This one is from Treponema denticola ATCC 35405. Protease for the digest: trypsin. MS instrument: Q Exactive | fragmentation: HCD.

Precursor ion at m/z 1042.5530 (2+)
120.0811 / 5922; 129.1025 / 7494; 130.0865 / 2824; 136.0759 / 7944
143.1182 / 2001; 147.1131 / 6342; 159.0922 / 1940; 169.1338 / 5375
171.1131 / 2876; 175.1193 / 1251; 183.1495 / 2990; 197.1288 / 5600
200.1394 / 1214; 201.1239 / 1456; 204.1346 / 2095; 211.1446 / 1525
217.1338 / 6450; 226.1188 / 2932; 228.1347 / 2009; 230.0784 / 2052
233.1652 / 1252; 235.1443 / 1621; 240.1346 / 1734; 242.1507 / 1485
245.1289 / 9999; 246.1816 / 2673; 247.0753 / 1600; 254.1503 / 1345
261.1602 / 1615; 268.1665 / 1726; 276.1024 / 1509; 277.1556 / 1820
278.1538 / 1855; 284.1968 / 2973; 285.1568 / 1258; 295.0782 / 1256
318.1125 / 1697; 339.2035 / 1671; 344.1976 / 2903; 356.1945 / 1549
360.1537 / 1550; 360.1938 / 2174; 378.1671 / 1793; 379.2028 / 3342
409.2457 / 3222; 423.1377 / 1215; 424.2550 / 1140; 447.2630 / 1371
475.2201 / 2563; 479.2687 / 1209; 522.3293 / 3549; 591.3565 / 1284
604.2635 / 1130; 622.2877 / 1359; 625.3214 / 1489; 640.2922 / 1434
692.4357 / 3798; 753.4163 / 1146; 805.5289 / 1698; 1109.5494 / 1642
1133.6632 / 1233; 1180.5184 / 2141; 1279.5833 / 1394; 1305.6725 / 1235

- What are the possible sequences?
  FPVYDESIDNVIGILYVK 0.99

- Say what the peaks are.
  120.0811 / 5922 Imm-F; 129.1025 / 7494 y1-18; 130.0865 / 2824 y1-17; 136.0759 / 7944 Imm-Y
143.1182 / 2001 unassigned; 147.1131 / 6342 y1; 159.0922 / 1940 unassigned; 169.1338 / 5375 unassigned
171.1131 / 2876 unassigned; 175.1193 / 1251 unassigned; 183.1495 / 2990 unassigned; 197.1288 / 5600 unassigned
200.1394 / 1214 unassigned; 201.1239 / 1456 unassigned; 204.1346 / 2095 unassigned; 211.1446 / 1525 unassigned
217.1338 / 6450 a2; 226.1188 / 2932 unassigned; 228.1347 / 2009 unassigned; 230.0784 / 2052 unassigned
233.1652 / 1252 unassigned; 235.1443 / 1621 unassigned; 240.1346 / 1734 unassigned; 242.1507 / 1485 unassigned
245.1289 / 9999 b2; 246.1816 / 2673 y2; 247.0753 / 1600 unassigned; 254.1503 / 1345 unassigned
261.1602 / 1615 unassigned; 268.1665 / 1726 unassigned; 276.1024 / 1509 unassigned; 277.1556 / 1820 unassigned
278.1538 / 1855 unassigned; 284.1968 / 2973 int IGI; 285.1568 / 1258 unassigned; 295.0782 / 1256 unassigned
318.1125 / 1697 unassigned; 339.2035 / 1671 unassigned; 344.1976 / 2903 b3; 356.1945 / 1549 unassigned
360.1537 / 1550 unassigned; 360.1938 / 2174 int PVY; 378.1671 / 1793 int VYD; 379.2028 / 3342 unassigned
409.2457 / 3222 y3; 423.1377 / 1215 unassigned; 424.2550 / 1140 unassigned; 447.2630 / 1371 int GILY
475.2201 / 2563 int PVYD; 479.2687 / 1209 unassigned; 522.3293 / 3549 y4; 591.3565 / 1284 unassigned
604.2635 / 1130 int PVYDE; 622.2877 / 1359 b5; 625.3214 / 1489 unassigned; 640.2922 / 1434 unassigned
692.4357 / 3798 y6; 753.4163 / 1146 unassigned; 805.5289 / 1698 unassigned; 1109.5494 / 1642 unassigned
1133.6632 / 1233 y10; 1180.5184 / 2141 b10; 1279.5833 / 1394 b11; 1305.6725 / 1235 unassigned

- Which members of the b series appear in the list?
  b2, b3, b5, b10 and b11.

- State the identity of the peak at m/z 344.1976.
  Peak at m/z 344.1976, assigned b3: the first 3 residues (FPV), charge 1+.